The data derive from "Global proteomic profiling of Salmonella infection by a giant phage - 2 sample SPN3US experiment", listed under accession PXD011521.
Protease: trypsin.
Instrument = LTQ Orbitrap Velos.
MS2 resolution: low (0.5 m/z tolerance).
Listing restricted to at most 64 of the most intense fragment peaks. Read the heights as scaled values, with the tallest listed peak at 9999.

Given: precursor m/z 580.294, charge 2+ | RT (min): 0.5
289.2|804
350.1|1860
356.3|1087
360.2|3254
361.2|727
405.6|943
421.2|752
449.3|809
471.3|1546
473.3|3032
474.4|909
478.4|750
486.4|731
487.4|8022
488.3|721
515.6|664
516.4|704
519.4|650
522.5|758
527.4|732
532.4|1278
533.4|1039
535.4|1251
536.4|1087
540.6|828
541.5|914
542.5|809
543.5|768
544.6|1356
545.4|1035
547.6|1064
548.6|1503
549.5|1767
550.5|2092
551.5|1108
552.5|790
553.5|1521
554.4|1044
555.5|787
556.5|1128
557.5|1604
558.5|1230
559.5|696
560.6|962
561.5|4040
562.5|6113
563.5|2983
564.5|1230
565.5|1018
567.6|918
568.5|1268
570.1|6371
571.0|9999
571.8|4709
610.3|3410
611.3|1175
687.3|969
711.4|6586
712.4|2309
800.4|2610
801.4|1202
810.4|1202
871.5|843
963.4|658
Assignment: ADYVTHIAGGR [0.99]
Mods: none
Formula: C50H78N16O16
Calculated monoisotopic mass: 1158.5782 Da
Explained intensity: 45%
Cleavages seen: 7 of 10
Neutral mass: 1158.573 Da
Residues whose order the peaks leave open: A1-D2, G9-R11
Explained peaks:
289.2|804 y3
350.1|1860 b3
356.3|1087 y7 2+
360.2|3254 y4
361.2|727 y4 M+1
405.6|943 unassigned
421.2|752 a4
449.3|809 b4
471.3|1546 unassigned
473.3|3032 y5
474.4|909 y5 M+1
478.4|750 y9-H2O 2+
486.4|731 unassigned
487.4|8022 y9 2+
488.3|721 unassigned
515.6|664 unassigned
516.4|704 unassigned
519.4|650 unassigned
522.5|758 unassigned
527.4|732 unassigned
532.4|1278 unassigned
533.4|1039 unassigned
535.4|1251 unassigned
536.4|1087 unassigned
540.6|828 unassigned
541.5|914 unassigned
542.5|809 unassigned
543.5|768 unassigned
544.6|1356 unassigned
545.4|1035 unassigned
547.6|1064 unassigned
548.6|1503 unassigned
549.5|1767 unassigned
550.5|2092 unassigned
551.5|1108 unassigned
552.5|790 unassigned
553.5|1521 unassigned
554.4|1044 unassigned
555.5|787 unassigned
556.5|1128 unassigned
557.5|1604 unassigned
558.5|1230 unassigned
559.5|696 unassigned
560.6|962 unassigned
561.5|4040 unassigned
562.5|6113 unassigned
563.5|2983 unassigned
564.5|1230 unassigned
565.5|1018 unassigned
567.6|918 unassigned
568.5|1268 unassigned
570.1|6371 unassigned
571.0|9999 precursor-H2O 2+
571.8|4709 unassigned
610.3|3410 y6
611.3|1175 y6 M+1
687.3|969 b6
711.4|6586 y7
712.4|2309 y7 M+1
800.4|2610 b7
801.4|1202 b7 M+1
810.4|1202 y8
871.5|843 b8
963.4|658 unassigned